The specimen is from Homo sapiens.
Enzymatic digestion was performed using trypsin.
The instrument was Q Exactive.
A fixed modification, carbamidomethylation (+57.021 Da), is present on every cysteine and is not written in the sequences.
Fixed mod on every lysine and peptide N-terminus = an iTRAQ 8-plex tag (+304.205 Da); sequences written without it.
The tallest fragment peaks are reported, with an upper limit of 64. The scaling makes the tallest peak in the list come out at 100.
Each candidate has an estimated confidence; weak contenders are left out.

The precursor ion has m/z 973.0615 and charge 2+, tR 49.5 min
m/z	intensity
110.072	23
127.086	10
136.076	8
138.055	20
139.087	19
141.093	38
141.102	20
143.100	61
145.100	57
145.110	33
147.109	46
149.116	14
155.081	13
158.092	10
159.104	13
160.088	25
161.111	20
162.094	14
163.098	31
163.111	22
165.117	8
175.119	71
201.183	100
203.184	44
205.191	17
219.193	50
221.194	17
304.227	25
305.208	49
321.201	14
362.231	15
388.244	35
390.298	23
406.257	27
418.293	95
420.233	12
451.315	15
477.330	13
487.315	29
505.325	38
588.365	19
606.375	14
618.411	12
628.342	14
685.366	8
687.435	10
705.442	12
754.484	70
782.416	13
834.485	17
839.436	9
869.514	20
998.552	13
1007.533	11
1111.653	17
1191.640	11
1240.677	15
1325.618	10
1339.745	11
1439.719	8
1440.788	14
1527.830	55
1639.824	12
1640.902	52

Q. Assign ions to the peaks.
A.
175.119: y1
754.484: y3
869.514: y4
998.552: y5
1111.653: y6
1240.677: y7
1339.745: y8
1440.788: y9
1527.830: y10
418.293: b1
505.325: b2
606.375: b3
705.442: b4
834.485: b5
1191.640: b8
158.092: y1-NH3
487.315: b2-H2O
588.365: b3-H2O
687.435: b4-H2O
390.298: a1
477.330: a2

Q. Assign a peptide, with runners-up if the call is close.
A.
* ISTVELEDFKR: 0.99